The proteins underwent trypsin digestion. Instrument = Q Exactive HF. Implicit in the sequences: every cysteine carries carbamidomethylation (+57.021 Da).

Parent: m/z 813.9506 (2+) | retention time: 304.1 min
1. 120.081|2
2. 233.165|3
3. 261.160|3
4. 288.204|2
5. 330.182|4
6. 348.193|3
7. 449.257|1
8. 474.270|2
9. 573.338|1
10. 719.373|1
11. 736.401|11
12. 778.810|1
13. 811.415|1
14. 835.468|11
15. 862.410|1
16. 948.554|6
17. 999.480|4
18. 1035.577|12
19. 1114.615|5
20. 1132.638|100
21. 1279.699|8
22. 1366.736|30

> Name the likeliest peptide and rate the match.
LFSFPSLVYVGELR
Probability correct: 0.99

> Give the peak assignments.
120.08  imm F
233.17  a2
261.16  b2
288.20  y2
330.18  b3-H2O
348.19  b3
474.27  y4
573.34  y5
719.37  y6-NH3
736.40  y6
835.47  y7
948.55  y8
1035.58  y9
1114.62  y10-H2O
1132.64  y10
1279.70  y11
1366.74  y12

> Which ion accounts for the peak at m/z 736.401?
The peak at m/z 736.401 is the ion y6, which here means the last 6 residues (YVGELR), charge 1+.

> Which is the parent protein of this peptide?
WD-40 repeat protein, putative (BN1205_031660, A0A0F7V3H7, Toxoplasma gondii), residues 891 to 904; the same sequence is also encoded elsewhere (other genes: 1).

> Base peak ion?
The ion observed at m/z 1132.638 is y10. It represents the last 10 residues (PSLVYVGELR), charge 1+.